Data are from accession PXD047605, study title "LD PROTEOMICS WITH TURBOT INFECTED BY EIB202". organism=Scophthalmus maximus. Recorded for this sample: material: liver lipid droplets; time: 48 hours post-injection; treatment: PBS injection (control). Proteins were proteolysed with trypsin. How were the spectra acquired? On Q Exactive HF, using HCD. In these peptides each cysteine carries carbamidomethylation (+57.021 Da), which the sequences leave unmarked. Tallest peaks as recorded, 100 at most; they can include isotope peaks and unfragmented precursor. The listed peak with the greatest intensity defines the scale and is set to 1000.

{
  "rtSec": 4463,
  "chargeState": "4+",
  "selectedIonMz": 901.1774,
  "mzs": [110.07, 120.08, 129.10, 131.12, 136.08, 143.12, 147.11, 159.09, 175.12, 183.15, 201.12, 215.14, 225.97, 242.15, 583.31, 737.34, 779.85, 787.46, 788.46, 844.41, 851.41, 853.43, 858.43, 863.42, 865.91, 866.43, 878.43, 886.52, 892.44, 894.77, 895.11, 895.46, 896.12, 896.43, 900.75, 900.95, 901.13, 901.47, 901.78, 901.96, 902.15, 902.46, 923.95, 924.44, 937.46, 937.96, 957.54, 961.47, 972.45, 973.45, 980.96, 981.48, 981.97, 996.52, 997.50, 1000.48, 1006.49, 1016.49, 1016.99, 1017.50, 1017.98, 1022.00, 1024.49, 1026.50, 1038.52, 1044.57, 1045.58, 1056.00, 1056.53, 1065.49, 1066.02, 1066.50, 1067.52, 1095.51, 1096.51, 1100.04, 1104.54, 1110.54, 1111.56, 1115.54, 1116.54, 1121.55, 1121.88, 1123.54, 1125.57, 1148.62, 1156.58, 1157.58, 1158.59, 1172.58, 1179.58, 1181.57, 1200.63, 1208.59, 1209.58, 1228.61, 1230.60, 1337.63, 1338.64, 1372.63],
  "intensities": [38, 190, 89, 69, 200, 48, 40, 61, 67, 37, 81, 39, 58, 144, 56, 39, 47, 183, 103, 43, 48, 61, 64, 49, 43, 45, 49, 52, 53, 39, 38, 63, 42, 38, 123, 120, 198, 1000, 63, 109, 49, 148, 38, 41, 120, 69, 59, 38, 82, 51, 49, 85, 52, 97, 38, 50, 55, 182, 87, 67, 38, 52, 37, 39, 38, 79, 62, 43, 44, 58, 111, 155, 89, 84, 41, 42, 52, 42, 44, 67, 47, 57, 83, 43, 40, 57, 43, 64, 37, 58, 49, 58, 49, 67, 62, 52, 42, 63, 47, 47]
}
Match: LPCDGLQTSPSSEVVANMCGALNHLVTCSSVAAR
Confidence: 90%
Alternative assignments: nothing close
PTMs: only the fixed ones
Chemical formula: C147H245N45O52S4
Calculated monoisotopic mass: 3600.6793 Da
Matched intensity: 15%
Neutral mass: 3600.680 Da
Explained peaks:
110.07 → imm(H)
175.12 → y1+
183.15 → a2+
851.41 → y8+
858.43 → y16++
923.95 → y17++
924.44 → y17++ isotope
972.45 → b9+
973.45 → b9+ isotope
980.96 → y18++
1016.49 → y19++
1016.99 → y19++ isotope
1017.50 → y19++ 2nd isotope
1066.02 → y20++
1115.54 → y21++
1200.63 → y11+
1372.63 → b13+